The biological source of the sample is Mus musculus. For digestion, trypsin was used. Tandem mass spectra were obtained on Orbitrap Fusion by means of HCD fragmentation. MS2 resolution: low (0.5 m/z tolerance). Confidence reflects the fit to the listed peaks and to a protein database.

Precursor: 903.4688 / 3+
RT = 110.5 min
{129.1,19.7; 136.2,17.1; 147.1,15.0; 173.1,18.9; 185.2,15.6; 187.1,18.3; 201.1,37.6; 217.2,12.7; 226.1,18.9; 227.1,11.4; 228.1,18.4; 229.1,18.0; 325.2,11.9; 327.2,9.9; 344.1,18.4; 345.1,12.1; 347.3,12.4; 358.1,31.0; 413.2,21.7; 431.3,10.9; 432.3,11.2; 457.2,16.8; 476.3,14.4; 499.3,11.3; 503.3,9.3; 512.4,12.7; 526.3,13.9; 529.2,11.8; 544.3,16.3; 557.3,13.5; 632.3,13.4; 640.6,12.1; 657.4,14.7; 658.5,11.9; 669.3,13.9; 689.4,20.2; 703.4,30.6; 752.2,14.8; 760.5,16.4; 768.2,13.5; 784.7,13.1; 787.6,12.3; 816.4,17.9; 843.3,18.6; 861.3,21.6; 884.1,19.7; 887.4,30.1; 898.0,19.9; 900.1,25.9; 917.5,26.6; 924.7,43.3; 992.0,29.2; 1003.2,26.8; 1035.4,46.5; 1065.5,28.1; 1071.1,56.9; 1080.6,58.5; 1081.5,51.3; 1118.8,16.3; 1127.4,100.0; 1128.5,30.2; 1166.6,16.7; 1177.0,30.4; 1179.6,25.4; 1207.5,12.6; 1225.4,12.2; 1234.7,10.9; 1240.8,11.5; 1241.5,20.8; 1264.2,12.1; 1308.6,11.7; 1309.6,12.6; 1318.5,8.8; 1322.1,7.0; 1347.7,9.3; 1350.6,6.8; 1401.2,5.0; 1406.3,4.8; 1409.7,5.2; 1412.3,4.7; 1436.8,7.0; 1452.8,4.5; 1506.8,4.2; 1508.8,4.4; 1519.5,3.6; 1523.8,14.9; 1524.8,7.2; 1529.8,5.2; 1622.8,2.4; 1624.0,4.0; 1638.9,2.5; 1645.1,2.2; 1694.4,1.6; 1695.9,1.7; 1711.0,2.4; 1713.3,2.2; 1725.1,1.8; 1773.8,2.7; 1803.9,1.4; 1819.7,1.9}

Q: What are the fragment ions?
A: 129.1 y1-H2O | 136.2 Imm-Y | 147.1 y1 | 173.1 a2 | 201.1 b2 | 217.2 y2-NH3 | 347.3 y3 | 413.2 b4-H2O | 431.3 b4 | 476.3 y4 | 526.3 b5-H2O | 544.3 b5 | 557.3 y5-H2O | 657.4 b6 | 689.4 y6 | 760.5 b7 | 843.3 b8-H2O | 887.4 b16-H2O++ | 917.5 y8 | 924.7 y16++ | 1080.6 y9 | 1179.6 y10 | 1308.6 y11 | 1436.8 y12 | 1506.8 y13-NH3 | 1523.8 y13 | 1524.8 y13 isotope | 1529.8 b14 | 1622.8 y14 | 1773.8 b16-H2O

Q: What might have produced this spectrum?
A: SLTELLCTPQVSQEVYDLNVELSK
Confidence: highly likely, 90%
Other possibilities: none in contention